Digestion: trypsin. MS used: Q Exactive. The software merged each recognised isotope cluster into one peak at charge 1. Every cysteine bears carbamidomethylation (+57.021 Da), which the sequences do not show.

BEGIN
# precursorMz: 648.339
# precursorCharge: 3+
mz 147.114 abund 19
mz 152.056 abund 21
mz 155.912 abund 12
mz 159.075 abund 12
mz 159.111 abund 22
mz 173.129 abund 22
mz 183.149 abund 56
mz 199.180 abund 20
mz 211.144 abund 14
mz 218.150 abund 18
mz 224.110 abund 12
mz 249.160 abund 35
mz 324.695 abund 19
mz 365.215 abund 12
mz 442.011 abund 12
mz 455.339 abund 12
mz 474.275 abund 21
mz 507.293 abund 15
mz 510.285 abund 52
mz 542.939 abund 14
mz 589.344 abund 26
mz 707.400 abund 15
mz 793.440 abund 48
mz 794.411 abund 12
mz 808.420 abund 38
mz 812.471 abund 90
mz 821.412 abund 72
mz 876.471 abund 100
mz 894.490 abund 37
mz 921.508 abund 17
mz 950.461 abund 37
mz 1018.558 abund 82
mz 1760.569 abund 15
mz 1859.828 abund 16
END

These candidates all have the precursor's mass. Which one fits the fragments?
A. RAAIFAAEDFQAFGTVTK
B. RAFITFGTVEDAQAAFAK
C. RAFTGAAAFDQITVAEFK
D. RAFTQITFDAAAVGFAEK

RAFITFGTVEDAQAAFAK (B). The counts of b and y ions that match are 1 for A, 9 for B, 1 for C and 1 for D.

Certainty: secure
Peak labels:
y1+: 147.11
y2+: 218.15
y3+: 365.22
y5+: 507.29
y8+: 821.41
y9+: 950.46
b5+: 589.34
b7+: 793.44
b8+: 894.49
b8-H2O+: 876.47